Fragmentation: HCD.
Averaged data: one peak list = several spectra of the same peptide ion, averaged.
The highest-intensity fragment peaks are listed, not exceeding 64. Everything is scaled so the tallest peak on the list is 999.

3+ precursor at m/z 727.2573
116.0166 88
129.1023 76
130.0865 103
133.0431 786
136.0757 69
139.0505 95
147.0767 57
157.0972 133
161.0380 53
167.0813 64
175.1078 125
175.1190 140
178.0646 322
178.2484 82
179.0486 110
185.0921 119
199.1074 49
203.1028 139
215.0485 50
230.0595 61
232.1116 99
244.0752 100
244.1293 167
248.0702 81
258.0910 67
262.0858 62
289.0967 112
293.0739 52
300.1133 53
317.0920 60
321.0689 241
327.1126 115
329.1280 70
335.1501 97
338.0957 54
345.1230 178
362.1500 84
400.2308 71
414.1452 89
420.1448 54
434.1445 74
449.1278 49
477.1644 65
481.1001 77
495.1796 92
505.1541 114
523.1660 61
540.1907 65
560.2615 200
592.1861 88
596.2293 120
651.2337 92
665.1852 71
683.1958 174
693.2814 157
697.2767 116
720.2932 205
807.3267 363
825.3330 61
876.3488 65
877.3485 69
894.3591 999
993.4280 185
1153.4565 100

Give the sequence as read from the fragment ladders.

The precursor at m/z 727.2573, charge 3+, has a neutral mass of 2178.750 Da.

y-ion ladder, read starting at the C-terminus, from H2O plus a proton (19.018):
y1 147.0767: +128.0589 = Q
y2 244.1293: +97.0526 = P
y3 400.2308: +156.1015 = R
y? 560.2615: +160.0307 = possibly C + G (order not shown)
y? 720.2932: +160.0317 = possibly C + G (order not shown)
y? 807.3267: +87.0335 = S
y? 894.3591: +87.0324 = S
y? 993.4280: +99.0689 = V
y? 1153.4565: +160.0285 = possibly C + G (order not shown)
MH+ minus the last y ion: 1026.30 = a gap, left open

With a proton (1.007) as the starting point, the b ladder from the N-terminus reads:
b2 203.1028: +202.0955 = possibly A + M, or C + V, or T + T (order not shown)
b? 523.1660: +320.0632 = a gap, left open
b? 683.1958: +160.0298 = possibly C + G (order not shown)

The complement of y 1153.4565 lies 344.11 from b 683.1958: a gap, left open

So far the sequence reads [202.0955 Da][320.0632 Da][160.0298 Da][344.11 Da][160.0285 Da]VSS[160.0317 Da][160.0307 Da]RPQ, with masses in place of the unread parts.

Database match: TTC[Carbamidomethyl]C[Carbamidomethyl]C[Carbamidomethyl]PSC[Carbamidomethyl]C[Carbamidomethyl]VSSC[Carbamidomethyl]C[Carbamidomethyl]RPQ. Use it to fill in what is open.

The gap of 202.0955 is TT, calculated 202.095.
The gap of 320.0632 is C[Carbamidomethyl]C[Carbamidomethyl], calculated 320.061.
The gap of 160.0298 is C[Carbamidomethyl], calculated 160.031.
The gap of 344.11 is PSC[Carbamidomethyl], calculated 344.115.
The gap of 160.0285 is C[Carbamidomethyl], calculated 160.031.
The gap of 160.0317 is C[Carbamidomethyl], calculated 160.031.
The gap of 160.0307 is C[Carbamidomethyl], calculated 160.031.
Whole peptide: calculated 2178.750 Da, measured 2178.750.

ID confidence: high
Peak assignments:
147.0767  y1
244.1293  y2
400.2308  y3
560.2615  y4
720.2932  y5
807.3267  y6
894.3591  y7
993.4280  y8
1153.4565  y9
203.1028  b2
523.1660  b4
683.1958  b5
876.3488  y7-18
185.0921  b2-18
345.1230  b3-18
505.1541  b4-18
665.1852  b5-18
175.1078  a2
230.0595  int(SC[Carbamidomethyl]-18)
244.0752  int(TC[Carbamidomethyl]-18)
248.0702  int(SC[Carbamidomethyl])
258.0910  int(C[Carbamidomethyl]P)
262.0858  int(TC[Carbamidomethyl])
293.0739  int(C[Carbamidomethyl]C[Carbamidomethyl]-28)
321.0689  int(C[Carbamidomethyl]C[Carbamidomethyl])
420.1448  int(C[Carbamidomethyl]C[Carbamidomethyl]V)
477.1644  int(C[Carbamidomethyl]C[Carbamidomethyl]R)
481.1001  int(C[Carbamidomethyl]C[Carbamidomethyl]C[Carbamidomethyl])
133.0431  Imm-C(cam)
877.3485  y7-18 isotope